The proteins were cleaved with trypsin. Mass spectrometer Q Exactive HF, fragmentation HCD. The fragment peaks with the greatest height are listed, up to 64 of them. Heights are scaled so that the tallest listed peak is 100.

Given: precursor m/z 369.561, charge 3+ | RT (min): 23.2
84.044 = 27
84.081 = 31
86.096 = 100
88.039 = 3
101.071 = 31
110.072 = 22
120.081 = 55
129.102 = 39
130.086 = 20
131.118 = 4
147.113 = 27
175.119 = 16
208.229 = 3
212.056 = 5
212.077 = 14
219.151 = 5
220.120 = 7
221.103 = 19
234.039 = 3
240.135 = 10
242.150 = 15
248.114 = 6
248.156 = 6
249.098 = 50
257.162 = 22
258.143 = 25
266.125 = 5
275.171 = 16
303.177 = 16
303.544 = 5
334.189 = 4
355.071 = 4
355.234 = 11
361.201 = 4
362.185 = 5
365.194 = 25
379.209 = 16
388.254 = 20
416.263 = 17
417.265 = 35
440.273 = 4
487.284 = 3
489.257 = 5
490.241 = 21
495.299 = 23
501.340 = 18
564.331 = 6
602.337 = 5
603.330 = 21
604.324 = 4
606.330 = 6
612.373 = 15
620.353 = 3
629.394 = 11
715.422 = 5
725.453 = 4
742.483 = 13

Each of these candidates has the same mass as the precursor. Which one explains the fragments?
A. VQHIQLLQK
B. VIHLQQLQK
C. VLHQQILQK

A: VQHIQLLQK.

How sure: near certain, 99%
Peaks accounted for: {"84.044": "immonium Q-NH3", "84.081": "immonium K-NH3", "86.096": "immonium L/I", "101.071": "immonium Q", "110.072": "immonium H", "129.102": "y1-H2O", "130.086": "y1-NH3", "147.113": "y1", "257.162": "y2-H2O", "258.143": "y2-NH3", "275.171": "y2", "355.234": "IQL internal", "365.194": "b3", "379.209": "QHI internal", "388.254": "y3", "440.273": "y7²⁺", "501.340": "y4", "606.330": "b5", "612.373": "y5-NH3", "629.394": "y5", "725.453": "y6-NH3", "742.483": "y6"}